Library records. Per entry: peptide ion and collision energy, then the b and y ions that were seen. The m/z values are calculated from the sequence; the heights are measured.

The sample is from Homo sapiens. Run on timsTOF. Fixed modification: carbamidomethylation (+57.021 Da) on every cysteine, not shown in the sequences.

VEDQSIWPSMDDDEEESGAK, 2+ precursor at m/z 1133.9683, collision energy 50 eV
mass=344.145, height=63 = b3
mass=559.236, height=99 = b5
mass=672.320, height=63 = b6
mass=858.399, height=88 = b7
mass=1409.537, height=100 = y13

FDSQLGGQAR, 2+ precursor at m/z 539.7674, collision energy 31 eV
mass=263.103, height=29 = b2
mass=431.236, height=34 = y4
mass=488.258, height=100 = y5
mass=601.342, height=24 = y6
mass=729.400, height=27 = y7
mass=816.432, height=24 = y8
mass=904.416, height=7 = b9
mass=931.459, height=25 = y9

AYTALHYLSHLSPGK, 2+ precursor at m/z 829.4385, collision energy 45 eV
mass=301.187, height=81 = y3
mass=336.155, height=28 = b3
mass=388.219, height=60 = y4
mass=407.193, height=100 = b4
mass=501.303, height=35 = y5
mass=520.277, height=47 = b5
mass=638.362, height=70 = y6
mass=657.336, height=31 = b6
mass=725.394, height=59 = y7
mass=820.399, height=39 = b7
mass=838.478, height=43 = y8
mass=933.483, height=54 = b8
mass=1001.541, height=71 = y9
mass=1020.515, height=38 = b9
mass=1138.600, height=57 = y10
mass=1423.769, height=81 = y13

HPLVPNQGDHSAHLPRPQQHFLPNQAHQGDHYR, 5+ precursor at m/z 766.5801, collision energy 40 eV
mass=647.290, height=100 = y5
mass=661.803, height=76 = y11²⁺
mass=775.348, height=48 = y6
mass=912.407, height=88 = y7
mass=1322.599, height=52 = y11

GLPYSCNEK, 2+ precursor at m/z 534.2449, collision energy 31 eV
mass=276.155, height=22 = y2
mass=550.229, height=56 = y4
mass=637.261, height=26 = y5
mass=800.324, height=100 = y6
mass=897.377, height=98 = y7

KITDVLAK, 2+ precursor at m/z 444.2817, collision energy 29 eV
mass=331.234, height=42 = y3
mass=430.302, height=100 = y4
mass=458.261, height=35 = b4
mass=545.329, height=79 = y5
mass=557.329, height=97 = b5
mass=646.377, height=56 = y6
mass=670.413, height=53 = b6
mass=759.461, height=17 = y7

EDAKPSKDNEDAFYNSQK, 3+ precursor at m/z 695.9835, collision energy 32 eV
mass=615.268, height=100 = b11²⁺
mass=639.310, height=39 = y5
mass=650.786, height=61 = b12²⁺
mass=773.344, height=71 = y13²⁺
mass=786.378, height=27 = y6
mass=821.871, height=91 = y14²⁺
mass=857.415, height=60 = y7
mass=871.416, height=40 = b8
mass=885.918, height=71 = y15²⁺
mass=972.442, height=56 = y8
mass=985.458, height=40 = b9

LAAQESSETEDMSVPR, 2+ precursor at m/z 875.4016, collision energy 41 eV
mass=272.172, height=30 = y2
mass=371.240, height=36 = y3
mass=384.224, height=38 = b4
mass=458.272, height=44 = y4
mass=513.267, height=44 = b5
mass=589.313, height=60 = y5
mass=600.299, height=42 = b6
mass=687.331, height=36 = b7
mass=704.340, height=24 = y6
mass=816.373, height=46 = b8
mass=833.382, height=100 = y7
mass=934.430, height=53 = y8
mass=1046.464, height=21 = b10
mass=1150.505, height=21 = y10
mass=1237.536, height=5 = y11
mass=1292.531, height=37 = b12
mass=1366.579, height=31 = y12
mass=1494.638, height=5 = y13

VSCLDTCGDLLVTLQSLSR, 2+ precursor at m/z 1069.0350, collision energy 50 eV
mass=262.151, height=43 = y2
mass=347.138, height=21 = b3
mass=375.235, height=40 = y3
mass=460.222, height=33 = b4
mass=462.267, height=37 = y4
mass=575.249, height=100 = b5
mass=590.326, height=67 = y5
mass=676.297, height=34 = b6
mass=703.410, height=33 = y6
mass=804.457, height=59 = y7
mass=836.328, height=11 = b7
mass=903.526, height=31 = y8
mass=1008.376, height=47 = b9
mass=1016.610, height=44 = y9
mass=1121.460, height=39 = b10
mass=1129.694, height=35 = y10
mass=1234.544, height=5 = b11
mass=1244.721, height=32 = y11
mass=1301.742, height=5 = y12
mass=1333.613, height=24 = b12
mass=1562.821, height=13 = y14